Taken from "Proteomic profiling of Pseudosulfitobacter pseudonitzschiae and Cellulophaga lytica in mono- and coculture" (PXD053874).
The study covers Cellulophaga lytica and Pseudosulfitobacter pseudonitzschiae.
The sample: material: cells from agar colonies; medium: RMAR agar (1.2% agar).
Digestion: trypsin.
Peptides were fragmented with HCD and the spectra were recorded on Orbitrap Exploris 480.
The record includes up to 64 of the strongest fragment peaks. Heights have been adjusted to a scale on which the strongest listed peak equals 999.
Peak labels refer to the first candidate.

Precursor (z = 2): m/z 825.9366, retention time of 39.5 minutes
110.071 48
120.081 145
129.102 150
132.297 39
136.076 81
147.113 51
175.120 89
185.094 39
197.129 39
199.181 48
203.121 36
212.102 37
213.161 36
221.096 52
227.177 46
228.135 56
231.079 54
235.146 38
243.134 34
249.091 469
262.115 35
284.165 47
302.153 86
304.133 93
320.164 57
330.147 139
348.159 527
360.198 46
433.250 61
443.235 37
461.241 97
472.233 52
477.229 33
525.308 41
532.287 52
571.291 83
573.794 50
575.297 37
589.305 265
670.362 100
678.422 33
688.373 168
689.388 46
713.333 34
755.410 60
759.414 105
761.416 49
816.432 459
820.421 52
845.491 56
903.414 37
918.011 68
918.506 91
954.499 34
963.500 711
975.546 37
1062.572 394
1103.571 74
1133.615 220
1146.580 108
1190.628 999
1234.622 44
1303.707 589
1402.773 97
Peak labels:
1190.628,y13
963.500,b10
1303.707,y14
348.159,b3
249.091,b2
816.432,y9
1062.572,b11
589.305,b6
1133.615,y12
688.373,b7
120.081,imm(F)
330.147,b3-H2O
759.414,y8
670.362,b7-H2O
461.241,b4
1402.773,y15
175.120,y1
571.291,b6-H2O
433.250,a4
320.164,a3
228.135,internal GAV
231.079,b2-H2O
221.096,a2
532.287,y5
360.198,y3
525.308,b6-CH4SO
185.094,b2-CH4SO
443.235,b4-H2O
213.161,internal VI
Interpretation: M[Oxidation]TVIGAVFGAVGTAGQR (0.99)
Chemical formula: C71H119N21O22S | Matched intensity: 76% | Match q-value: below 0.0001 | Taxon: Cellulophaga lytica | Measured neutral mass: 1649.859 Da